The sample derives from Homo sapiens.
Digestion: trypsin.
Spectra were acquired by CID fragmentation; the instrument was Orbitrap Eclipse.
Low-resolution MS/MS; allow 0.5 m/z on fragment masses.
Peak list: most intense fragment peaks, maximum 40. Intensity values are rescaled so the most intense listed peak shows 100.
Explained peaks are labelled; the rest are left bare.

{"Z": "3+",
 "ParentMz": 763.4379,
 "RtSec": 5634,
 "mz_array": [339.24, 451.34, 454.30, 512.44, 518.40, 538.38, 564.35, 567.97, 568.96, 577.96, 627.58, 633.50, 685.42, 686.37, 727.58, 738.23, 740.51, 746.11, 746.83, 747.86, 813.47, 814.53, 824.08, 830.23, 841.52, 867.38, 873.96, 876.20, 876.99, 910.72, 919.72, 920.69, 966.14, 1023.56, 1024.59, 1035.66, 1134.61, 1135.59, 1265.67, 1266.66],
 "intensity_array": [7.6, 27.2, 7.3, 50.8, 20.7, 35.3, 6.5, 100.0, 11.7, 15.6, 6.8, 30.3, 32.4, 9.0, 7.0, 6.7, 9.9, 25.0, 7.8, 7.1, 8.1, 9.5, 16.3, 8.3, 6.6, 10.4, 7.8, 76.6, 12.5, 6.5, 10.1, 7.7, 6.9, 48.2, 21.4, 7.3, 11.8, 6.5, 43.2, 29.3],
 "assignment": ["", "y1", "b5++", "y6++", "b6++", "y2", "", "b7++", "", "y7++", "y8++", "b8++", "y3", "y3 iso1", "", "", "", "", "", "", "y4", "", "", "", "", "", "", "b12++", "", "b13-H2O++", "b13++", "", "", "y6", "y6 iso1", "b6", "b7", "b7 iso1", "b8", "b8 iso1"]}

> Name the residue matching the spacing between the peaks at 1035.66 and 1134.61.
Observed difference: 98.95. Matching residue: valine (V). Residue mass: 99.07.

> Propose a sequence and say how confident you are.
- [TMTpro]-VLDQFQVMPLQFSK[TMTpro] (near certain)

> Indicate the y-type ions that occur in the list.
y1, y2, y3, y4, y6, y7 and y8.